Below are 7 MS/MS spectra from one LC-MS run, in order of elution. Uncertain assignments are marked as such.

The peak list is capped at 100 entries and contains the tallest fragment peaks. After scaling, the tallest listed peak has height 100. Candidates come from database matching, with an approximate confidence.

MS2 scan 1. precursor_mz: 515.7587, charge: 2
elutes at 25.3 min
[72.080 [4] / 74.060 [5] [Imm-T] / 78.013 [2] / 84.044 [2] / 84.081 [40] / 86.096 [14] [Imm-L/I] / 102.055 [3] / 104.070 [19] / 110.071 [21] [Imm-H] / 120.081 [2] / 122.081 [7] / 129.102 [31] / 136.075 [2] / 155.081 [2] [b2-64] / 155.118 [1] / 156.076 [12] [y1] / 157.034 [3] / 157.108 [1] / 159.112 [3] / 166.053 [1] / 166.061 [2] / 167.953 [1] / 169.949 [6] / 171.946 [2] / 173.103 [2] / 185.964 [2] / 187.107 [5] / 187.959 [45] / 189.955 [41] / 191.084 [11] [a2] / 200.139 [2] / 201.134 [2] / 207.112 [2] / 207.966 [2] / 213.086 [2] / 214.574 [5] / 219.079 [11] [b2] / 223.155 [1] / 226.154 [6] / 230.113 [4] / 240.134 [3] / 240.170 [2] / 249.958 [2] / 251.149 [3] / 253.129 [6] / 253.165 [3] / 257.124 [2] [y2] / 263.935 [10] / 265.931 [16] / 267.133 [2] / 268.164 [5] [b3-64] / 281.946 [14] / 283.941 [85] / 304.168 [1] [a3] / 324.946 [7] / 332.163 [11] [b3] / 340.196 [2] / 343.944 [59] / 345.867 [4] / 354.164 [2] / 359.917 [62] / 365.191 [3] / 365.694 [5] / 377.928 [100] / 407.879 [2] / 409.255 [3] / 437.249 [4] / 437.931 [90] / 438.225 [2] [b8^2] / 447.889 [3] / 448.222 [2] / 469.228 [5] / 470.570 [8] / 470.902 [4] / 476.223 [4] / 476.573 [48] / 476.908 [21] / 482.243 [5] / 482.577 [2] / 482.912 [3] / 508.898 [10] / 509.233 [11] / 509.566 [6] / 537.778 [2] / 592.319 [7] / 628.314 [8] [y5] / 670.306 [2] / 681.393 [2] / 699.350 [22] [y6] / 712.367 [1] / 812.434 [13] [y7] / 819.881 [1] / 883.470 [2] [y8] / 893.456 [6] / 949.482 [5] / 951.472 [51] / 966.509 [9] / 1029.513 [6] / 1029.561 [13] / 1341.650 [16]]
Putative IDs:
1. M[+15.9949]AIANTRTH: 90%
Error: +0.3 ppm
Bonds covered: 6 of 8
Protein match: DNA-directed RNA polymerase II subunit RPB2 (POLR2B, P30876)
Measured neutral mass: 1029.503 Da
Residues whose order the peaks leave open: N5-R7

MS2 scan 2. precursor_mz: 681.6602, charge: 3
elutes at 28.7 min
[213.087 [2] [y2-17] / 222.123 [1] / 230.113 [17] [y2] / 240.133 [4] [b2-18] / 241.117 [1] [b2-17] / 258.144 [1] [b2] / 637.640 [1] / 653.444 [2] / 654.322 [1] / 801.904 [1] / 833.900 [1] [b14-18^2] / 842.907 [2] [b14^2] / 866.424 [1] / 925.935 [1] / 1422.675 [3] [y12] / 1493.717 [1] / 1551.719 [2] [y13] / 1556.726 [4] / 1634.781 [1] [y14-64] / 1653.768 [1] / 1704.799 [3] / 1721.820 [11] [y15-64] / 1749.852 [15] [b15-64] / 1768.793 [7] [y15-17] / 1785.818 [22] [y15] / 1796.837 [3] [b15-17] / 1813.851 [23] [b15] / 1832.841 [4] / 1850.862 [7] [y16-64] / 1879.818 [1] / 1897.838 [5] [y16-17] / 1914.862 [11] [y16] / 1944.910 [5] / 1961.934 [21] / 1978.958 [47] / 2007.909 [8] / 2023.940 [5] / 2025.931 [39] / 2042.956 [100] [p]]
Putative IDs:
1. KESFEGMKM[+15.9949]RSTKQEPN: 50%
2. KESFEGM[+15.9949]KMRSTKQEPN: 40%
The doubt is over which residue is modified.
Protein match: Transmembrane protein 87A (TMEM87A, Q8NBN3)
Measured neutral mass: 2041.959 Da

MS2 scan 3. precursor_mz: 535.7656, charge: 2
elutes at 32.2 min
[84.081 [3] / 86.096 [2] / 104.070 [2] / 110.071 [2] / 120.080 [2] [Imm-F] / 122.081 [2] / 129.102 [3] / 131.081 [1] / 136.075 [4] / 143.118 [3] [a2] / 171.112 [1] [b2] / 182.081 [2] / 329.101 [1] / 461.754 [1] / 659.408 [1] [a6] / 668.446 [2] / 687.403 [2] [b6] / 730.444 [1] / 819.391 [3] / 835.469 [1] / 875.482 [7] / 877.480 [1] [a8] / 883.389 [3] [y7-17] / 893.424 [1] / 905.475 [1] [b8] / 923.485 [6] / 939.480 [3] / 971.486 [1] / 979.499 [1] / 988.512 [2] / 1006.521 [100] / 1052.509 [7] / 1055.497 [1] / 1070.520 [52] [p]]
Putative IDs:
1. AVFRGRMSM[+15.9949]: 50%
2. AVFRGRM[+15.9949]SM: 40%
The doubt is over which residue is modified.
Measured neutral mass: 1069.517 Da

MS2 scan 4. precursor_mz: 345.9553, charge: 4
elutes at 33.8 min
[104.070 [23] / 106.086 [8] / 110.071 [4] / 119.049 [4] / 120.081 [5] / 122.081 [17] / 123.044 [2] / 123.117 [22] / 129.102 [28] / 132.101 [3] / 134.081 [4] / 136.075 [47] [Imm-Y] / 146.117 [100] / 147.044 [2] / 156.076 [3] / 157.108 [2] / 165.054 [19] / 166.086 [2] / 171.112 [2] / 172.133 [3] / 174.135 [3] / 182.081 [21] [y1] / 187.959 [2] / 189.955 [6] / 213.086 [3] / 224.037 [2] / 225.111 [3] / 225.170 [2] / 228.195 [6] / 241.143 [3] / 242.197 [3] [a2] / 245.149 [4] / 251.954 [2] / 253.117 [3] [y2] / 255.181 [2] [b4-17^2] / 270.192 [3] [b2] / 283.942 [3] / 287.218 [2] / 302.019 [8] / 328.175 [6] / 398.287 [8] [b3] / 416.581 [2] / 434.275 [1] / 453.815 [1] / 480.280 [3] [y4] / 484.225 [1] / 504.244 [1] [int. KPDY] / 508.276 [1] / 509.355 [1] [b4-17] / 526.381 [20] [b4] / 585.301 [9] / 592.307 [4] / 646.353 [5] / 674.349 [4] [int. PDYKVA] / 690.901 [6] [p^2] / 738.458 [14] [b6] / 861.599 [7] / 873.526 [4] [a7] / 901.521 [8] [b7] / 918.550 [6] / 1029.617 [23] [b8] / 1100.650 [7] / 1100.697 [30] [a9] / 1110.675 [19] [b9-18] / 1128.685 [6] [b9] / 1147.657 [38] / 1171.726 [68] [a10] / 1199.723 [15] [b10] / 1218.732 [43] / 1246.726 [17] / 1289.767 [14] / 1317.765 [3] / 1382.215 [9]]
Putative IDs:
1. RIKKPDYKVAY: 99%
Error: -0.3 ppm
Bonds covered: 8 of 10
Protein match: Large ribosomal subunit protein uL23m (MRPL23, Q16540)
Measured neutral mass: 1379.792 Da
Residues whose order the peaks leave open: R1-I2, P5-D6

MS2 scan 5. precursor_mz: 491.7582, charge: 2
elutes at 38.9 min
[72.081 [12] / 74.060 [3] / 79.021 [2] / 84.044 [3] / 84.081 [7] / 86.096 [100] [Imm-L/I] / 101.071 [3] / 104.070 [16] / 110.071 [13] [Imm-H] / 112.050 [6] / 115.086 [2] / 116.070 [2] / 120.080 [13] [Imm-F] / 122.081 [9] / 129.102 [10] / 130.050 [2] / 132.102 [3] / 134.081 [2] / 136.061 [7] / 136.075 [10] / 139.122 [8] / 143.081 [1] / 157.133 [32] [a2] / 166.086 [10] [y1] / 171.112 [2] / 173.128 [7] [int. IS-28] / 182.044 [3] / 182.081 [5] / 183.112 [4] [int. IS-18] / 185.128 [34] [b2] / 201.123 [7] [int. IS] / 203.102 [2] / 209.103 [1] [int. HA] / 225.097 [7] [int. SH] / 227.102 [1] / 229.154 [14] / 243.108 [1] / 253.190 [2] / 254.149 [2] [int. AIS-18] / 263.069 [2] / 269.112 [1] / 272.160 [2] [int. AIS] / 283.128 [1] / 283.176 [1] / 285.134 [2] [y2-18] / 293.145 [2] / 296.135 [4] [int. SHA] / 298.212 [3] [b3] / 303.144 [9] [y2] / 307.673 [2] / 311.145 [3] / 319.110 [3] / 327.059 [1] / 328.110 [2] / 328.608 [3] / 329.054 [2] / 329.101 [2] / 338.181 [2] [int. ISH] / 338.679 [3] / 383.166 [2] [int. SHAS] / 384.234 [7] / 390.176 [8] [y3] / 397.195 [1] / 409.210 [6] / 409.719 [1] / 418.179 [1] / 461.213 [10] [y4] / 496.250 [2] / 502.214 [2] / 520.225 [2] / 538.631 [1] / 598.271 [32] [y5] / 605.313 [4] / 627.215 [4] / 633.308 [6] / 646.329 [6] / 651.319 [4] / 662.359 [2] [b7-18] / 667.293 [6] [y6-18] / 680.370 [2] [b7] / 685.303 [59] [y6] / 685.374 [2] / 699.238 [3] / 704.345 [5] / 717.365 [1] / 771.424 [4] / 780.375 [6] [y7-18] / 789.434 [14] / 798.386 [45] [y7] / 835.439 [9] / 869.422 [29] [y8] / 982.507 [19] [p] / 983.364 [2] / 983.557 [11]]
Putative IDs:
1. LAISHASHF: 99%
Error: -1.4 ppm
Bonds covered: 8 of 8
Protein match: Dual E2 ubiquitin-conjugating enzyme/E3 ubiquitin-protein ligase BIRC6 (BIRC6, Q9NR09)
Measured neutral mass: 981.502 Da
Residues whose order the peaks leave open: none

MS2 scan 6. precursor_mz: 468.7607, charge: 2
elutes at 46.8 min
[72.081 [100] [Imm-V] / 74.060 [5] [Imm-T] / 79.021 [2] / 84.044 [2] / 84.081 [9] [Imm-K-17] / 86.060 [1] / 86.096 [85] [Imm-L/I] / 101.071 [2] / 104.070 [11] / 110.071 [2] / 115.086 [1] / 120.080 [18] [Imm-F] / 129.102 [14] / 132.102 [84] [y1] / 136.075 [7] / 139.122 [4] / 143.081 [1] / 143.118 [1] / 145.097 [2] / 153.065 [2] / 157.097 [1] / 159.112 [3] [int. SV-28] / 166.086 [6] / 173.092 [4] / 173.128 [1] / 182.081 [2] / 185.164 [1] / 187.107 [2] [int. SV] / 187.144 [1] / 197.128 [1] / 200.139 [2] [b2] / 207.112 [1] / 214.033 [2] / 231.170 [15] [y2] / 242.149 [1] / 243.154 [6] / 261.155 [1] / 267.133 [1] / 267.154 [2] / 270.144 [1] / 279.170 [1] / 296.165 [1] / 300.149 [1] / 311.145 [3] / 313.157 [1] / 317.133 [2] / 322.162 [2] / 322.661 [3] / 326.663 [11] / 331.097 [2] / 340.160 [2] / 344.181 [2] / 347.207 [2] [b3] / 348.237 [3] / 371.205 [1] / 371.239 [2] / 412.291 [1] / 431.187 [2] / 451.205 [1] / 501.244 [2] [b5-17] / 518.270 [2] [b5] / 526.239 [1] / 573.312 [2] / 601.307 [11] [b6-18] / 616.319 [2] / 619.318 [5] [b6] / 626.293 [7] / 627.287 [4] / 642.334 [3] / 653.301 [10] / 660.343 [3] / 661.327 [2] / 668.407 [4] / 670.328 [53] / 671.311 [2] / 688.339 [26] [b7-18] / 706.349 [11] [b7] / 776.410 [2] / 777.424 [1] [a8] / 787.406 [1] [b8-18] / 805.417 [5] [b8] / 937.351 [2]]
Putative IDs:
1. KAFGNTSVL: 99%
Error: -0.8 ppm
Bonds covered: 6 of 8
Protein match: Zinc finger protein 684 (ZNF684, Q5T5D7)
Measured neutral mass: 935.507 Da
Residues whose order the peaks leave open: K1-A2, G4-N5

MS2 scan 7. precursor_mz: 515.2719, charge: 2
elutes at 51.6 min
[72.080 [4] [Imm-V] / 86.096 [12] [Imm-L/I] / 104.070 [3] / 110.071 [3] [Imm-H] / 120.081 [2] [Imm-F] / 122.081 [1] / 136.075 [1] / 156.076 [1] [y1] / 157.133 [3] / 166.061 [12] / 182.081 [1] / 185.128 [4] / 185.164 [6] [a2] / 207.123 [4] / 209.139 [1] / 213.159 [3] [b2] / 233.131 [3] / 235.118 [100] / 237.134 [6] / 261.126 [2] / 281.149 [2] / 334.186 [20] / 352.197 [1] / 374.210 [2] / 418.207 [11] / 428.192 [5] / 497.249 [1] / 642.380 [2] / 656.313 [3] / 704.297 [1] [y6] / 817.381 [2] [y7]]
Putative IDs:
1. VIINSFAEH: 90%
Error: +0.1 ppm
Bonds covered: 3 of 8
Protein match: C-type lectin domain family 17, member A (CLEC17A, Q6ZS10)
Measured neutral mass: 1028.529 Da
Residues whose order the peaks leave open: V1-I2, N4-E8

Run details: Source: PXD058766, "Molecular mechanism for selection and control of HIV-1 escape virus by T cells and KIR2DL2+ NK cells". The study's record names Homo sapiens and Human immunodeficiency virus 1. The study examines how HLA-C*12:02-restricted CD8+ T cells select an HIV-1 Pol escape mutant (PolV472A) and how KIR2DL2+ NK cells recognise cells infected with it. HLA class I immunopeptidomes were profiled from CD4.221-C*12:02 cells infected with wild-type NL4-3 or the PolV472A mutant virus, each sample split into odd and even HPLC fraction pools. Sample conditions: strain: CD4.221-C*12:02; material: B lymphoblastoid cells; treatment: HIV-1 NL4-3 infection; genotype: virus wild type; time: 3 days post infection; extract: HLA class I peptides (W6/32 immunoprecipitation); fraction: even fraction pool. Measurement was carried out with no protease digestion. Instrument for these spectra: Q Exactive HF.